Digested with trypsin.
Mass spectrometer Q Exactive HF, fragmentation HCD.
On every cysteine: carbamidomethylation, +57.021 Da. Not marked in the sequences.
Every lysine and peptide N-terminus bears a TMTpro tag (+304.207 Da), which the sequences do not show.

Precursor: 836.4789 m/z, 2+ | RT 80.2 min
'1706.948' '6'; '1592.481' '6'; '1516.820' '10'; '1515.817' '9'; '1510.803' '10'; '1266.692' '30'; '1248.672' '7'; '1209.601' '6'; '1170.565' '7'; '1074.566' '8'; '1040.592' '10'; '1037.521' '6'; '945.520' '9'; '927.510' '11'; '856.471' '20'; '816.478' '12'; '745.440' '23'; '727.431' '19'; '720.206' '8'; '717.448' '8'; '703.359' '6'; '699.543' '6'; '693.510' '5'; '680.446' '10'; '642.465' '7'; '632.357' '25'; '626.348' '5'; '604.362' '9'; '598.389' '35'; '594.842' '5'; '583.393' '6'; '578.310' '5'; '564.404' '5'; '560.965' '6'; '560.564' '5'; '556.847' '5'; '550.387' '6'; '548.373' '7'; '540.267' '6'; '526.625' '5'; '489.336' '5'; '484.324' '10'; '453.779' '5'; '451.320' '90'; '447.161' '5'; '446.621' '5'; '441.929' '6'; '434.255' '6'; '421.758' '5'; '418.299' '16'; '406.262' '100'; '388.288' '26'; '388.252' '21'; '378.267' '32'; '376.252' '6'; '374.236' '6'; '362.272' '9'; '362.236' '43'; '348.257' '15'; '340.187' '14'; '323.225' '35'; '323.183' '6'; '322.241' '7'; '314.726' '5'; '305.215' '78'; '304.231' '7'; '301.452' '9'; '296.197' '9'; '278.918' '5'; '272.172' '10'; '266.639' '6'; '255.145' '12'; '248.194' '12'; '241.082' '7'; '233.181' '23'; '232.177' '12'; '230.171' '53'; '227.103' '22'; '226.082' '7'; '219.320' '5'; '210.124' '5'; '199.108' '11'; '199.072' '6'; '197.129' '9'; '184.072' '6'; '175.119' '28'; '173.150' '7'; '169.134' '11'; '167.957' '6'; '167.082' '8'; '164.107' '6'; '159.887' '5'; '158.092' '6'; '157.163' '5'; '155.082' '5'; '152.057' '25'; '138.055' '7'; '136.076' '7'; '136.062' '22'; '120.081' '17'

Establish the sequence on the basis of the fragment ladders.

The precursor, m/z 836.4789 with charge state 2+, has neutral mass 1670.943 Da.

The y ions, taken from the C-terminus, build up from water plus a proton (19.018):
y1 451.320: +432.302 = K(+304.21)
y2 598.389: +147.069 = F
y3 727.431: +129.042 = E
y4 856.471: +129.040 = E
y5 927.510: +71.039 = A
y6 1040.592: +113.082 = L/I
y8 1266.692: +226.100 = a gap, perhaps E + P
Gap between the last y ion and the whole peptide (MH+): 405.26 = T with the terminal +304.21

b ladder from the N-terminus, baseline proton = 1.007:
b1 406.262: +405.255 = T with the terminal +304.21
b3 632.357: +226.095 = a gap, perhaps E + P
b4 745.440: +113.083 = L/I
b5 816.478: +71.038 = A
b6 945.520: +129.042 = E
b7 1074.566: +129.046 = E
The whole peptide (MH+ - H2O) lies 579.37 above the last b ion, matching a gap, perhaps F + K(+304.21)

So far the sequence reads T<226.095>LAEEFK, with masses in place of the unread parts. Leu and Ile weigh the same, so both are written L.

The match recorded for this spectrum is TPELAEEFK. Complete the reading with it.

- PE: calculated 226.095, observed 226.095
The whole peptide comes to 1670.938 Da, against 1670.943 measured.

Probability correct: 99%
Explained peaks: 120.081 is imm F, 305.215 is intact tag, 340.187 is internal PEL, 378.267 is a(1), 406.262 is b(1), 451.320 is y(1), 540.267 is internal PELAE, 598.389 is y(2), 604.362 is a(3), 632.357 is b(3), 717.448 is a(4), 727.431 is y(3), 745.440 is b(4), 816.478 is b(5), 856.471 is y(4), 927.510 is y(5), 945.520 is b(6), 1040.592 is y(6), 1074.566 is b(7), 1248.672 is y(8)-H2O, 1266.692 is y(8)